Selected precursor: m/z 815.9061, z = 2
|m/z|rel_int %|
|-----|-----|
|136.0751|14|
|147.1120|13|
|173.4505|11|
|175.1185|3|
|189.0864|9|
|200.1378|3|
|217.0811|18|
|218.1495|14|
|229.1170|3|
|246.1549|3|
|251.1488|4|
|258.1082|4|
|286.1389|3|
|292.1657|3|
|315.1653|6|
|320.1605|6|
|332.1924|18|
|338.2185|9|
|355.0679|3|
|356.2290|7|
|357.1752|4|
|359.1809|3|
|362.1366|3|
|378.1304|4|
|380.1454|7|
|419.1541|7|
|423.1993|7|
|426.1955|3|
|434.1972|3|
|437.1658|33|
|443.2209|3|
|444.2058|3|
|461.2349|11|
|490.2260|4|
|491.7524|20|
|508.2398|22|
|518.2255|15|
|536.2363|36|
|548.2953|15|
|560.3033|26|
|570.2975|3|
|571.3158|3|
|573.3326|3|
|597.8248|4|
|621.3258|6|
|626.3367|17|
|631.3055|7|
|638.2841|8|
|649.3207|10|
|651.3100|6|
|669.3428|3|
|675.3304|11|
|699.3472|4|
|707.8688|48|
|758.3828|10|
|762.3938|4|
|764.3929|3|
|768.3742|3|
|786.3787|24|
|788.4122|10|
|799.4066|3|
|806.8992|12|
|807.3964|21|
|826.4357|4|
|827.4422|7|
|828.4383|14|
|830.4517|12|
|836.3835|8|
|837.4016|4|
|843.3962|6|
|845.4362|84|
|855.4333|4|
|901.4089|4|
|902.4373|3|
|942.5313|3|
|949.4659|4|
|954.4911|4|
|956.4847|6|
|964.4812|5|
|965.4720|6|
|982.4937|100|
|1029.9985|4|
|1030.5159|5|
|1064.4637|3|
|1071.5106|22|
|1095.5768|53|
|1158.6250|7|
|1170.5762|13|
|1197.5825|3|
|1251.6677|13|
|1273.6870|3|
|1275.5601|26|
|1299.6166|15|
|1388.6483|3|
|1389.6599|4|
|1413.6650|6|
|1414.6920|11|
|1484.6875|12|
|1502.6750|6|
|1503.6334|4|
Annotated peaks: y1 147.1120 | y2 218.1495 | y3 332.1924 | y4 461.2349 | y5 560.3033 | y6 675.3304 | y7 788.4122 | y8 845.4362 | y9 982.4937 | y9(2+) 491.7524 | y10 1095.5768 | y10(2+) 548.2953 | y11(2+) 597.8248 | y12 1251.6677 | y12(2+) 626.3367 | y13(2+) 707.8688 | b2 217.0811 | b3 380.1454 | b4 437.1658 | b5 536.2363 | b6 649.3207 | b7 786.3787 | b8 843.3962 | b9 956.4847 | b10 1071.5106 | b11 1170.5762 | b12 1299.6166 | b13 1413.6650 | b14 1484.6875 | y2-H2O 200.1378 | y3-NH3 315.1653 | y4-H2O 443.2209 | y4-NH3 444.2058 | y9-H2O 964.4812 | y9-NH3 965.4720 | y13-NH3(2+) 699.3472 | b3-H2O 362.1366 | b4-H2O 419.1541 | b5-H2O 518.2255 | b6-H2O 631.3055 | b7-H2O 768.3742 | a2 189.0864 | a5 508.2398 | a6 621.3258 | a7 758.3828 | parent-H2O(2+) 806.8992 | parent-NH3(2+) 807.3964 | LD internal 229.1170 | IH internal 251.1488 | GLD internal 286.1389 | YGV internal 320.1605 | HGLD internal 423.1993 | Y immonium 136.0751
Shortlist:
1) SEYGVIHGLDVENAK (confident, 99%)
Elemental formula: C71H111N19O25
Theoretical neutral mass: 1629.7999 Da
Explained intensity: 77%
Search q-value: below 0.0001
Source protein: DUF3887 domain-containing protein (CLOSTASPAR_05438, C0D840)
Protein's organism: [Clostridium] asparagiforme
Observed mass: 1629.798 Da
Order not shown by the fragments: S1-E2

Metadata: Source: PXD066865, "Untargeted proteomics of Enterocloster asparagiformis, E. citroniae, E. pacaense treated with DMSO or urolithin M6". Recorded for this sample: material: cell lysate; treatment: vehicle (DMSO); time: 4 h. The proteins underwent trypsin digestion. Source instrument: Orbitrap Fusion.